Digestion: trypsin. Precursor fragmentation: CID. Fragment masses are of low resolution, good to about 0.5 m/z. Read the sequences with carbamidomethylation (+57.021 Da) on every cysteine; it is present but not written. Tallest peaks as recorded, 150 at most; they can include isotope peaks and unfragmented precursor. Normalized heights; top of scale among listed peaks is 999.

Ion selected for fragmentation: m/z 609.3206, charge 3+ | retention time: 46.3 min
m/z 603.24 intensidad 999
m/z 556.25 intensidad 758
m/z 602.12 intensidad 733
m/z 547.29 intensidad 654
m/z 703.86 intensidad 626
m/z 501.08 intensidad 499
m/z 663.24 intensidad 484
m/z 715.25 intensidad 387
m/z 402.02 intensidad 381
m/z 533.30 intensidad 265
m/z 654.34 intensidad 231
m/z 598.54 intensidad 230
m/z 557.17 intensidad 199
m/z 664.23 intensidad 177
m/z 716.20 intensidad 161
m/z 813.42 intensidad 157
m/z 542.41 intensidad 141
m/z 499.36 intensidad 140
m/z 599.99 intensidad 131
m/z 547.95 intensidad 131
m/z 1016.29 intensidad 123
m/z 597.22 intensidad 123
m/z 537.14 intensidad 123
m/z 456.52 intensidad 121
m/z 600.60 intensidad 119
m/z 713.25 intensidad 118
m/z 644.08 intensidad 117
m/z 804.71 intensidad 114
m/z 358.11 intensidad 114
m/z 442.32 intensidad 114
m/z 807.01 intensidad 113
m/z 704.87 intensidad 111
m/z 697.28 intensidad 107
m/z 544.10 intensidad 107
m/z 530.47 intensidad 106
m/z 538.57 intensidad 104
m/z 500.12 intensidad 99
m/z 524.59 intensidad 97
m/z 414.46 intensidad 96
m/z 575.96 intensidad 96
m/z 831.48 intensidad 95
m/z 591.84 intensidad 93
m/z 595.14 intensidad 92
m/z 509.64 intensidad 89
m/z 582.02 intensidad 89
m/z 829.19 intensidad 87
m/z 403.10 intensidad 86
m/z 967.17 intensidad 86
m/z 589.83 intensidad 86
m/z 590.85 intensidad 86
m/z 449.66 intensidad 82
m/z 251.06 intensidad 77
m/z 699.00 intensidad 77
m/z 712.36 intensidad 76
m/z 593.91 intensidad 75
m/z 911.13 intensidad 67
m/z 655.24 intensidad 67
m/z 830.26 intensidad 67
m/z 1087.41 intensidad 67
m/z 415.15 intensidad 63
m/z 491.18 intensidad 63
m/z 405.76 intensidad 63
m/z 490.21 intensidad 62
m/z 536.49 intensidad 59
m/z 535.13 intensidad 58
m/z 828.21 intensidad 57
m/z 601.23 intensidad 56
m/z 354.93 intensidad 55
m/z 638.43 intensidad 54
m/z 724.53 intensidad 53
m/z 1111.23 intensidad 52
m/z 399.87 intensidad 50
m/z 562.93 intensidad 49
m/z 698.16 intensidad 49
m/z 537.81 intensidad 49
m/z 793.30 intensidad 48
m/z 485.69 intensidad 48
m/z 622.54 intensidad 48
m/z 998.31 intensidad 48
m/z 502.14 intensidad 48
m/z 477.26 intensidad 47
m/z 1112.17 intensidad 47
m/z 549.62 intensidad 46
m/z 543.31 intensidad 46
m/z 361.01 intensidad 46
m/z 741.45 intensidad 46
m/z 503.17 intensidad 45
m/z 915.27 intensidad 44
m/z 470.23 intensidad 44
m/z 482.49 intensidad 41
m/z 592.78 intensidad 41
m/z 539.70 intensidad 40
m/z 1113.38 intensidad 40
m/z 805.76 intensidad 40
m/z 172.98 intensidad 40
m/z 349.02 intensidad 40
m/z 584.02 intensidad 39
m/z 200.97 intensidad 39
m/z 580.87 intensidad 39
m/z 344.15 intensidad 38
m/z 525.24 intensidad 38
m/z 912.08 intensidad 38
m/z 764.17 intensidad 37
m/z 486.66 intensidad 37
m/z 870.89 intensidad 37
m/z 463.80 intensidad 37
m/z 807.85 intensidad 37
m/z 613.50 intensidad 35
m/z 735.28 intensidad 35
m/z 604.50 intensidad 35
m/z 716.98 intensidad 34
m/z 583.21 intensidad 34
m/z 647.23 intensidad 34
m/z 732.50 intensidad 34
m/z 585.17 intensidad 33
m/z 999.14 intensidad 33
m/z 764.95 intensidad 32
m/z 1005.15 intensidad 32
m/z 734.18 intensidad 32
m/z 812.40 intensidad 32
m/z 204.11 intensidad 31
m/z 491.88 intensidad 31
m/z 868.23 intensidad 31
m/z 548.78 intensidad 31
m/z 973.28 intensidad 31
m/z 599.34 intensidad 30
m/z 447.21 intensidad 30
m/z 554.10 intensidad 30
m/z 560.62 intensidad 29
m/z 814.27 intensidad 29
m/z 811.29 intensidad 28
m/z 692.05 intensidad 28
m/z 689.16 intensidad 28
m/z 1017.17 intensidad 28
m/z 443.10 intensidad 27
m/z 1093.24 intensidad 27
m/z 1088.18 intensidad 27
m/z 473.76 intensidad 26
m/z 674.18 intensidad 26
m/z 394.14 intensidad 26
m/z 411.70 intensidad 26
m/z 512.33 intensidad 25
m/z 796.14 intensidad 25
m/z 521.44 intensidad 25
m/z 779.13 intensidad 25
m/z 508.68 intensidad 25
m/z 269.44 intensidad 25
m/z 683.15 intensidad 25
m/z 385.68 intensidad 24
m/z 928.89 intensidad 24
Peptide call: SLCAEHNVSLLTVPSAK [0.99]
Modified residues: only the fixed ones
Formula: C78H132N22O26S
Precursor error: -0.2 ppm
Explained intensity: 47%
Order not shown by the fragments: S1-L2, A4-V8, P14-K17
Ion assignments: [(603.24, "precursor-18^3+"), (556.25, "b10^2+"), (602.12, "y6"), (547.29, "b10-18^2+"), (703.86, "b13-18^2+"), (501.08, "y5"), (663.24, "b12^2+"), (715.25, "y7"), (402.02, "y4"), (654.34, "b12-18^2+"), (716.20, "y7 M+1"), (813.42, "y15^2+"), (456.52, "b8^2+"), (358.11, "y7^2+"), (697.28, "y7-18"), (414.46, "y8^2+"), (831.48, "b16-18^2+"), (403.10, "y4 M+1"), (998.31, "b9"), (502.14, "y5 M+1"), (361.01, "b3"), (999.14, "b9 M+1")]